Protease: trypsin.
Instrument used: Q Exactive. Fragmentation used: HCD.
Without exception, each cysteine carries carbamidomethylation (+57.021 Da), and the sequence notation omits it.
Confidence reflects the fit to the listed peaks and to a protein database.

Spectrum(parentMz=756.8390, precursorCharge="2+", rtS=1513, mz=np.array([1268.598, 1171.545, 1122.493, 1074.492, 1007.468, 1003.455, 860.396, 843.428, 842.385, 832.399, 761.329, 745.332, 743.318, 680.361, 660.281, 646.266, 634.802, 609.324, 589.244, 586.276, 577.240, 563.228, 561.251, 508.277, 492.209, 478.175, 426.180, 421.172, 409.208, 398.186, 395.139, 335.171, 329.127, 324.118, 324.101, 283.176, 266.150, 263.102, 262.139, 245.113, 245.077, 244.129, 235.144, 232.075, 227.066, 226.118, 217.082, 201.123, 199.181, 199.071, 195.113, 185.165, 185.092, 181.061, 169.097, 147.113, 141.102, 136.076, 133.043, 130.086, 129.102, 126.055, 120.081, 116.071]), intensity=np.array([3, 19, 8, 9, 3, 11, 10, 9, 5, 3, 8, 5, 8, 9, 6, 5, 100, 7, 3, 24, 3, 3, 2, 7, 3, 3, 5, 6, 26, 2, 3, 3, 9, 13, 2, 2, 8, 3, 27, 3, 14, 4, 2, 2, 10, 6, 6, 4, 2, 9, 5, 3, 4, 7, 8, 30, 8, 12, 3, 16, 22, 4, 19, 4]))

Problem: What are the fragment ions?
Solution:
mz,ion
120.081,imm. F
129.102,y1-18
130.086,y1-17
133.043,imm. C(cam)
136.076,imm. Y
141.102,int PA-28
147.113,y1
169.097,int PA
195.113,int PP
201.123,int TV
217.082,a2
227.066,b2-18
232.075,int AC
244.129,y2-18
245.077,b2
245.113,y2-17
262.139,y2
263.102,int FD
266.150,int PPA
324.101,int CY
324.118,b3-18
329.127,int PAC
395.139,int ACY
409.208,y3
421.172,b4-18
426.180,int PPAC
492.209,b5-18
508.277,y4
563.228,int PACYA
586.276,y10^2
589.244,int PPACY
609.324,y5
634.802,y11^2
660.281,int PPACYA
680.361,y6
843.428,y7
1003.455,y8
1074.492,y9
1171.545,y10
1268.598,y11

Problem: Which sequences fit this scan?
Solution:
  EDPPACYATVFDK [99%]

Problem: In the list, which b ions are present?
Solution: b2.